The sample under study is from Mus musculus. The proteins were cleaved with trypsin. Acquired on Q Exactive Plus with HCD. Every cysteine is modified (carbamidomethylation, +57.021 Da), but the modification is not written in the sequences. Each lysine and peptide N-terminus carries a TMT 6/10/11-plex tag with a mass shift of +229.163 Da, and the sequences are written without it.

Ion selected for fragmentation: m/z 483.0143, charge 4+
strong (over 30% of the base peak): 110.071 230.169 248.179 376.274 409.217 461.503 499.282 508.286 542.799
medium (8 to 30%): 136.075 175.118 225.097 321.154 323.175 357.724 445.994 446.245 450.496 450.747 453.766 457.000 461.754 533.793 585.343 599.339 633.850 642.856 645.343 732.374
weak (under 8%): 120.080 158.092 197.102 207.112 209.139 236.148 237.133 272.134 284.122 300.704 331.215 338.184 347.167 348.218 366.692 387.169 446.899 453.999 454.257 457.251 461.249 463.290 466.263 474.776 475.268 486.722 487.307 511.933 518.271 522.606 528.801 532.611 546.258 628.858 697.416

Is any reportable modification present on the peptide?
No modifications to list.

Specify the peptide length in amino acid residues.
15 residues in total.

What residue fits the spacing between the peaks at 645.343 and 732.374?
The gap equals 87.031 and corresponds to serine (S), which has a residue mass of 87.032.

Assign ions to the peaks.
y1 +R (175.12), y2 +Y (338.18), y3 +A (409.22), y4 +V (508.29), y5 +H (645.34), y5++ (323.18), y6 +S (732.37), y6++ (366.69), b1 +T (331.22), b3++ +LR (300.70), b4++ +N (357.72), b7++ +PAD (499.28), b8++ +S (542.80), b9++ +I (599.34), b10++ +S (642.86), y1-NH3 (158.09), y2-NH3 (321.15), b4-NH3 (697.42), b8-H2O++ (533.79), b10-H2O++ (633.85), internal SH-CO (197.10), internal HV-CO (209.14), internal SH (225.10), internal HV (237.13), internal PAD (284.12), immonium H (110.07), immonium Y (136.08), intact tag (230.17)

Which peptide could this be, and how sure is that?
TLRNPADSISHVAYR [very strong, 99%]